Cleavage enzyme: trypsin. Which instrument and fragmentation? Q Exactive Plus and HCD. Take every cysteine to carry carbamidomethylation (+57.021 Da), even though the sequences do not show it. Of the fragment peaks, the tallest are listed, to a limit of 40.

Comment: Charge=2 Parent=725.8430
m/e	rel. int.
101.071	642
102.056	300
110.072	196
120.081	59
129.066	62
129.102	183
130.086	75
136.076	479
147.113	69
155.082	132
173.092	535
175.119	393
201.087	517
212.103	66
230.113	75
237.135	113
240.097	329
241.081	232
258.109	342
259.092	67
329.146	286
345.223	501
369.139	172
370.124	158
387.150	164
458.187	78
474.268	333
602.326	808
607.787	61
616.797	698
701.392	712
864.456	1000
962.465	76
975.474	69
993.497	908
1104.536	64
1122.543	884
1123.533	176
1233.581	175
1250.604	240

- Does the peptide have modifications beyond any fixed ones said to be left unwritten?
  No modification to report.

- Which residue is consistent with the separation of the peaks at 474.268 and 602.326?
  Gap: 128.058 | Match: glutamine (Q) | Residue mass: 128.059

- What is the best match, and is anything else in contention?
  AEQEEYVQEGIR
Match confidence: firm, 99%
Lower-ranked matches: none in contention

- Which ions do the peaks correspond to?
  175.12 (y1), 345.22 (y3), 474.27 (y4), 602.33 (y5), 701.39 (y6), 864.46 (y7), 993.50 (y8), 1122.54 (y9), 1250.60 (y10), 201.09 (b2), 329.15 (b3), 458.19 (b4), 1104.54 (y9-H2O), 1233.58 (y10-NH3), 616.80 (y10-H2O++), 173.09 (a2), 230.11 (int(EQ-CO)), 240.10 (int(EQ-H2O)), 241.08 (int(EE-H2O)), 258.11 (int(EQ)), 259.09 (int(EE)), 369.14 (int(EQE-H2O)), 387.15 (int(EQE)), 101.07 (immonium Q), 102.06 (immonium E), 136.08 (immonium Y)

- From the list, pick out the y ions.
  y1, y3, y4, y5, y6, y7, y8, y9 and y10.

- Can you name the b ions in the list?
  b2, b3 and b4.

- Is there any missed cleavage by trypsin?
  No site was missed.